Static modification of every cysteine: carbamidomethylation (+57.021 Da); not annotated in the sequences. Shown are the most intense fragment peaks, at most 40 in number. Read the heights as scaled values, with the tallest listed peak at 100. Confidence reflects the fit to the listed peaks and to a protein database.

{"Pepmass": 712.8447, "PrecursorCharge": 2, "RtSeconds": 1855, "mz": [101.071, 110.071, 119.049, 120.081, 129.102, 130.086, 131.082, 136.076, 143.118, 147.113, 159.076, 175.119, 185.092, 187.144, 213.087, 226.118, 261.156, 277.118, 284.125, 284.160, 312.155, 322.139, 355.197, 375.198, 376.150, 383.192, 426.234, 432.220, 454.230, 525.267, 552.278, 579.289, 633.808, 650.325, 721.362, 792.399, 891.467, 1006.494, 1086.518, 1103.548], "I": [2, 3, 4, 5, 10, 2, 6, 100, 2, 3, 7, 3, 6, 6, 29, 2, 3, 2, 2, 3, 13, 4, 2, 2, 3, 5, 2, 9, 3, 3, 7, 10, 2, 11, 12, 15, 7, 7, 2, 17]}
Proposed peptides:
- SAYPDVAAAFGNNK - almost certain, 99%
PTMs: none
Chemical formula: C63H93N17O21
Precursor mass error: +1.2 ppm
Cleavages seen: 12 of 13
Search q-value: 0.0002
Species: Roseburia intestinalis
Observed mass: 1423.675 Da
Peaks accounted for: 120.081 (imm(F)), 129.102 (y1-H2O), 130.086 (y1-NH3), 131.082 (a2), 136.076 (imm(Y)), 147.113 (y1), 159.076 (b2), 185.092 (int. PD-CO), 213.087 (int. PD), 261.156 (y2), 312.155 (int. PDV), 322.139 (b3), 375.198 (y3), 376.150 (int. YPD), 383.192 (int. PDVA), 432.220 (y4), 454.230 (int. PDVAA), 525.267 (int. PDVAAA), 552.278 (y11²⁺), 579.289 (y5), 633.808 (y12²⁺), 650.325 (y6), 721.362 (y7), 792.399 (y8), 891.467 (y9), 1006.494 (y10), 1086.518 (y11-NH3), 1103.548 (y11)

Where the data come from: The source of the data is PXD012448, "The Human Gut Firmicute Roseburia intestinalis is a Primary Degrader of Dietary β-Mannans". Sampled organism(s): Roseburia intestinalis L1-82. Sample details: strain: L1-82; genome: PRJNA30005; medium: YCFA with 0.5% acetylated galactoglucomannan; time: mid-exponential phase. Digest: trypsin. Note that the data were acquired on Q Exactive with HCD fragmentation.